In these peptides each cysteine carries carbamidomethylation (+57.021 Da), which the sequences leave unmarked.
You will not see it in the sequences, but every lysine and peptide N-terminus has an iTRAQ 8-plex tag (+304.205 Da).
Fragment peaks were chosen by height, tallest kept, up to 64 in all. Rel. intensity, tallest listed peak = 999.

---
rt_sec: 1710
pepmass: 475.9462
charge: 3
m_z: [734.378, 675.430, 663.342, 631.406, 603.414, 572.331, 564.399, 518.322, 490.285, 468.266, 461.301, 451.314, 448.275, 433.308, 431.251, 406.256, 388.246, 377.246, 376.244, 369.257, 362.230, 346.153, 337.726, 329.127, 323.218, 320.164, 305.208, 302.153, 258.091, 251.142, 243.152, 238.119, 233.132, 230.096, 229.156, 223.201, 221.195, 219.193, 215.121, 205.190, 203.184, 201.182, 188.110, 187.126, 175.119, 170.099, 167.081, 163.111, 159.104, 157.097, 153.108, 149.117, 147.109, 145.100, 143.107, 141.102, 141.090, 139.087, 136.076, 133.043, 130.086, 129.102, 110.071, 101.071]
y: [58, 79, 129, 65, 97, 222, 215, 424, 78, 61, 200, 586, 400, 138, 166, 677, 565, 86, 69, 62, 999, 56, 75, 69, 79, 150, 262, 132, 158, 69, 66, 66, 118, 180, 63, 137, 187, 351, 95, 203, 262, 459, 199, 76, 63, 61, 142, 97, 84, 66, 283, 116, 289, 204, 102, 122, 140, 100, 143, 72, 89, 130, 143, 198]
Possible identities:
#1 TPCAQLK [very strong]
Modified residues: only the fixed ones | Formula: C48[13C]14H108N16[15N]2O17S | Error: -7.2 ppm | Explained intensity: 21% | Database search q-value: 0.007 | Precursor neutral mass: 1424.817 Da | Residues whose order the peaks leave open: P2-C3
Interpreted peaks: 406.256 [b1], 451.314 [y1], 305.208 [intact tag], 564.399 [y2], 101.071 [imm. Q], 433.308 [y1-H2O], 663.342 [b3], 675.430 [y3-NH3], 133.043 [imm. C(cam)], 734.378 [b4]

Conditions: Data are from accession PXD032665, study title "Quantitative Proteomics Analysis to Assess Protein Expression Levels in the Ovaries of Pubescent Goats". Material from Capra hircus was analysed. Sample conditions: strain: Anhui white goat; material: ovary; itraq mix: prepubertal and pubertal ovaries. Digested with trypsin. Tandem mass spectra were obtained on Q Exactive HF.